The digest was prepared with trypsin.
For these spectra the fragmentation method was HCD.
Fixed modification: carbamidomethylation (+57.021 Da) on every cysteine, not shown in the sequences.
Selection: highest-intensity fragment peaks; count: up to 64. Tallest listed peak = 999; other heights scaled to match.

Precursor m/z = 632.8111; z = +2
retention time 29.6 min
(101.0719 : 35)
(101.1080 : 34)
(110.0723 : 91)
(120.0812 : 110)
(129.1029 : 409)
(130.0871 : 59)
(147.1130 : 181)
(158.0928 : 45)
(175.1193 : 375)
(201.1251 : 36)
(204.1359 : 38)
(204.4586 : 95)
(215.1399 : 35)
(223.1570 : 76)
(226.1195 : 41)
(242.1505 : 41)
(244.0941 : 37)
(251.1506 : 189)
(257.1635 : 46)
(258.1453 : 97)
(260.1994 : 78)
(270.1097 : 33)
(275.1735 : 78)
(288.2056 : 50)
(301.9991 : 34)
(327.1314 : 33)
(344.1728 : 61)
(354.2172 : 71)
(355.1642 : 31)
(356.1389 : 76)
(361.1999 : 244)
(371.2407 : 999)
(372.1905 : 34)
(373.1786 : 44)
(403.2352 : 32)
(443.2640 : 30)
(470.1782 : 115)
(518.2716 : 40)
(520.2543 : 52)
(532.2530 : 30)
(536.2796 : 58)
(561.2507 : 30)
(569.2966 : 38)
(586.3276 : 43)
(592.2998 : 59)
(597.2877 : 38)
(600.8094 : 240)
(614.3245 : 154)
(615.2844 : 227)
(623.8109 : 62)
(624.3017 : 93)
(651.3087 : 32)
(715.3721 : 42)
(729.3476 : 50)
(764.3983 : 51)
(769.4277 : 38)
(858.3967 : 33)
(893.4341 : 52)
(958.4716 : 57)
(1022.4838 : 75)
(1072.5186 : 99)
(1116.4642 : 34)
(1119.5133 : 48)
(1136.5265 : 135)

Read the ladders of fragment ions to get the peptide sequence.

The neutral mass of the precursor (m/z 632.8111, 2+) is 1263.608 Da.

y ions, from the C-terminus, starting at water plus a proton (19.018):
y1 147.1130: +128.0952 = K
y2 260.1994: +113.0864 = L/I
y4 536.2796: +276.0802 = a mass that would fit E + M(+15.99)
y5 651.3087: +115.0291 = D
y6 764.3983: +113.0896 = L/I
y7 893.4341: +129.0358 = E
y8 1022.4838: +129.0497 = E
y9 1136.5265: +114.0427 = N
Beyond the last y ion, up to the whole peptide (MH+): 128.09 = K

Beginning at a proton (1.007), read the b ions from the N-terminus:
b ion 372.1905: +371.1832 = an unresolved gap
b ion 614.3245: +242.1340 = a mass that would fit E + L/I, or K + N
b ion 729.3476: +115.0231 = D
b ion 858.3967: +129.0491 = E
Beyond the last b ion, up to the whole peptide (MH+, less water): 388.21 = an unresolved gap

Given the precursor mass, the b ion at 858.3967 and the y ion at 260.1994 break bonds that are 147.03 apart: M(+15.99)

Record: peptide KNEEIDEM[+15.9949]IK, matched; mass 1263.602 Da, calculated. Note that the steps do not separate L from I.

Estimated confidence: secure
Annotation: y1 +K at 147.1130 | y2 +I at 260.1994 | y4 +EM[+15.9949] at 536.2796 | y5 +D at 651.3087 | y6 +I at 764.3983 | y7 +E at 893.4341 | y8 +E at 1022.4838 | y9 +N at 1136.5265 | b3 +KNE at 372.1905 | b5 +EI at 614.3245 | b6 +D at 729.3476 | b7 +E at 858.3967 | y1-H2O at 129.1029 | y1-NH3 at 130.0871 | y4-H2O at 518.2716 | y9-NH3 at 1119.5133 | b2-NH3 at 226.1195 | b3-NH3 at 355.1642 | b5-NH3 at 597.2877 | a1 at 101.1080 | a5 at 586.3276 | precursor-H2O 2+ at 623.8109 | precursor-NH3 2+ at 624.3017